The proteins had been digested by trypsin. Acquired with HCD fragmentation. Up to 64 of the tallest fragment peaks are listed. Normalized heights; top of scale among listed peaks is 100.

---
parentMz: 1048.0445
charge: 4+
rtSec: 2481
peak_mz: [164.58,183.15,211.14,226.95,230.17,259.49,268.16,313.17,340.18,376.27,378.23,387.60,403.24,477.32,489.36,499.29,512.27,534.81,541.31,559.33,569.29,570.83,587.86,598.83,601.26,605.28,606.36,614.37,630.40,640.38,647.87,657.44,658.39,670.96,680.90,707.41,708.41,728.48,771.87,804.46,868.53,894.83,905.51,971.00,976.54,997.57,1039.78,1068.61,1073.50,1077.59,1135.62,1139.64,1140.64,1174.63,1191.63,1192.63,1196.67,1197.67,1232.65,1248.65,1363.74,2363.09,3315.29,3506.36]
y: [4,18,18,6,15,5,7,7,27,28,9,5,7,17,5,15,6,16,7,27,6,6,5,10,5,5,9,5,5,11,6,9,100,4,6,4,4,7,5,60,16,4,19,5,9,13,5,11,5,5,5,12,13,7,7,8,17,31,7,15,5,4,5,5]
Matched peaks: y1 +K(+229.16) 376.27, y2 +T 477.32, y3 +E 606.36, y4 +T 707.41, y5 +P 804.46, y6 +T 905.51, y7 +A 976.54, y8 +T 1077.59, y10 +GG 1191.63, y11 +G 1248.65, b3 +(+229.16)-EVT 559.33, b4 +V 658.39, b6 +PL 868.53, b7 +E 997.57, b8 +A 1068.61, b9 +A 1139.64, b10 +G 1196.67, b3-H2O 541.31, b4-H2O 640.38, a4 630.40, PL-CO internal 183.15, PL internal 211.14, GPL internal 268.16, PLE internal 340.18, PLVSD internal 512.27, cleaved tag 230.17, b9 M+1 1140.64, y10 M+1 1192.63
Proposed sequence: (+229.16)-EVTVPLEAAGPLVSDMTAILETEMTLGGGTATPTETK(+229.16) 90%
Chemical formula: C176[13C]8H308N40[15N]2O63S2; Calculated monoisotopic mass: 4188.1839 Da; Intensity explained: 67%; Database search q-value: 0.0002